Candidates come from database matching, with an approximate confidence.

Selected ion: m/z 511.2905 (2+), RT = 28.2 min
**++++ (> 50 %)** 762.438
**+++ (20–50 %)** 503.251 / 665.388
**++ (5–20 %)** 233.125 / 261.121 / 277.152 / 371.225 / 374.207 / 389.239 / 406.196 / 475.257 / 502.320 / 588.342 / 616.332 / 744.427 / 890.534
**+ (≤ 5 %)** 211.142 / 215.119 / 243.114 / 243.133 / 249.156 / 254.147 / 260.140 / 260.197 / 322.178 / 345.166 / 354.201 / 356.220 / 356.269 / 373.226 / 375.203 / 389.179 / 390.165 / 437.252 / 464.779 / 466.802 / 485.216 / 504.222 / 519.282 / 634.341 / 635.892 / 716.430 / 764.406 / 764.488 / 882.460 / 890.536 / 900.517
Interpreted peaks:
b_2-NH3 243.11
internal-IE 243.13
b_2 260.14
y_2 260.20
internal-PY 261.12
internal-YI 277.15
internal-IEL 356.22
y_3-H2O 371.23
internal-PYI 374.21
y_3 389.24
internal-YIE 406.20
y_7-NH3 2+ 437.25
y_4 502.32
internal-PYIE 503.25
internal-YIEL 519.28
internal-PYIEL 616.33
y_5 665.39
y_6-H2O 744.43
y_6 762.44
y_7 890.53
Proposed peptides:
#1 MKPYIELK [0.99]
Calculated mass: 1020.5678 Da
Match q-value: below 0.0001
From protein: Uncharacterized protein (CCNA_01505, A0A0H3C6S9)
Protein's organism: Caulobacter vibrioides
Measured neutral mass: 1020.566 Da
Residues the ladder does not order: L7-K8

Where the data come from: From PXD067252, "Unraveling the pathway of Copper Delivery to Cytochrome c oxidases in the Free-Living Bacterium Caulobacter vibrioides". Sample source (organism): Caulobacter vibrioides NA1000. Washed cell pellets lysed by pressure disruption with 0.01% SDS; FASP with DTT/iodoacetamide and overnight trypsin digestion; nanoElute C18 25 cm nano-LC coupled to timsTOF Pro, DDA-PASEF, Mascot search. Proteolytic enzyme: trypsin. For these measurements the instrument was timsTOF Pro.